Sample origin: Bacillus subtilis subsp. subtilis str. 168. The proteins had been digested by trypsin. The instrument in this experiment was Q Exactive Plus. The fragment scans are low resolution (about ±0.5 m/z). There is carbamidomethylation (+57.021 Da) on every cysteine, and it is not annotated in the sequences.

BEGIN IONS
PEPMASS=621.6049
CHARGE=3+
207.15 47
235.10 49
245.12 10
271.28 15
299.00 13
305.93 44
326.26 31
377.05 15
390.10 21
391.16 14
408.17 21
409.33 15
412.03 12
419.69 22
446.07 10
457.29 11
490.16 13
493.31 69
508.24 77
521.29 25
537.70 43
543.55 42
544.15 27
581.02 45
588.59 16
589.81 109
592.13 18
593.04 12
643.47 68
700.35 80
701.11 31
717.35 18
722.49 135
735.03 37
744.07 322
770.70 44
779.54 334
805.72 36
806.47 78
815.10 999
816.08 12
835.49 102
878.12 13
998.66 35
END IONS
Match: SFAASNGQDFGM[Oxidation]KDTDR
Est. probability: 99%
Alternative assignments: none close
Mods: oxidation on M12
Molecular formula: C76H115N23O30S
Precursor mass error: +1.5 ppm
Share of listed intensity explained: 66%
Bond coverage: 7 of 16
Species: Bacillus subtilis
Neutral mass: 1861.793 Da
Order taken from the database: S1-F2, G7-D9, G11-R17
Matched peaks: 207.15 a2 | 235.10 b2 | 419.69 y7(2+) | 493.31 y8(2+) | 643.47 y11(2+) | 700.35 y12(2+) | 744.07 y13(2+) | 779.54 y14(2+) | 815.10 y15(2+) | 835.49 b16-H2O(2+)